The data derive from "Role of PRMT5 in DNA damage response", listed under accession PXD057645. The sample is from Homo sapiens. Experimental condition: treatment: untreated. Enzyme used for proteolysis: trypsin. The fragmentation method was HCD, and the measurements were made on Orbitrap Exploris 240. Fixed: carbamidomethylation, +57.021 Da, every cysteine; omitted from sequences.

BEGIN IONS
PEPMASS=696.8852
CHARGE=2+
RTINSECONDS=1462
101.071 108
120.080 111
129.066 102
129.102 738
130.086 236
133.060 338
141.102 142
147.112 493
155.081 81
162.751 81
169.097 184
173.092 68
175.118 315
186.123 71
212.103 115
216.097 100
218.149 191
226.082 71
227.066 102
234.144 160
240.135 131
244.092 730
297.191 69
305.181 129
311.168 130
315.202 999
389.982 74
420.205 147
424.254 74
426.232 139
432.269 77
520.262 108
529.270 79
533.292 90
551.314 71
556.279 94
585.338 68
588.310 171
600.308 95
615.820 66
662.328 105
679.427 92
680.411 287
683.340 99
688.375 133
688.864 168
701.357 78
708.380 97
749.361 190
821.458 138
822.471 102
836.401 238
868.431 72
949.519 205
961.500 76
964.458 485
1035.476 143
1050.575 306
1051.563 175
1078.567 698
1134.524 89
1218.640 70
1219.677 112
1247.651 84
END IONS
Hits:
* FKREFIQEPAK, almost certain, 99%
PTMs: none | Formula: C65H101N17O17 | Monoisotopic mass: 1391.7561 Da | Mass error: -0.2 ppm | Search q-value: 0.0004 | Protein: Protein arginine N-methyltransferase 5 (PRMT5, O14744) | Species: Homo sapiens
Ions assigned: y1+ = 147.112 | y2+ = 218.149 | y3+ = 315.202 | y8+ = 961.500 | b3+ = 432.269 | b5+ = 708.380 | b6+ = 821.458 | b7+ = 949.519 | b8+ = 1078.567 | b9++ = 588.310 | y1-H2O+ = 129.102 | y1-NH3+ = 130.086 | y3-H2O+ = 297.191 | y4-H2O+ = 426.232 | a8+ = 1050.575 | precursor-NH3++ = 688.375 | imm. Q = 101.071 | imm. F = 120.080